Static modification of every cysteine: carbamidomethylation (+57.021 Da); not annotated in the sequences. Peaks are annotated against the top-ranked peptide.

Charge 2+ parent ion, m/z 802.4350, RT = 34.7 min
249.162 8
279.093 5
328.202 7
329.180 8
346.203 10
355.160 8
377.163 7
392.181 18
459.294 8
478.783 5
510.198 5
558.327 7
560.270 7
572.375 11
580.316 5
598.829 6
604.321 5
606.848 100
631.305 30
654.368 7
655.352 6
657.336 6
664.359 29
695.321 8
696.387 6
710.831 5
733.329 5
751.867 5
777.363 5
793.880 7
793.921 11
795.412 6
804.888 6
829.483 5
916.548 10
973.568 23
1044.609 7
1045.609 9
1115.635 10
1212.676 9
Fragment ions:
mz,ion
606.848,y13++
631.305,b6
664.359,y14++
973.568,y10
392.181,b3
572.375,y5
793.921,precursor-NH3++
1115.635,y12
916.548,y9
346.203,y3
1212.676,y13
355.160,internal DPAA
329.180,y3-NH3
459.294,y4
249.162,a2
560.270,b5
1044.609,y11
558.327,y12++
655.352,y14-H2O++
478.783,y10-NH3++
Candidate: IYDPAAGSGSLLLQAK, 0.99
Modified residues: none | Precursor error: -3.9 ppm | Intensity explained: 73% | Bond coverage: 9 of 15 | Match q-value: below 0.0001 | Measured neutral mass: 1602.855 Da | Order not shown by the fragments: I1-Y2, S8-L11, Q14-K16

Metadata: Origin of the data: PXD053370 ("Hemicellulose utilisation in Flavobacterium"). Sample species: Flavobacterium sp. F52. Experimental condition: strain: DSM2064 (UW101); material: whole cells; medium: minimal A medium with xyloglucan. Peptides were generated by digestion with trypsin. Source instrument: Orbitrap Fusion.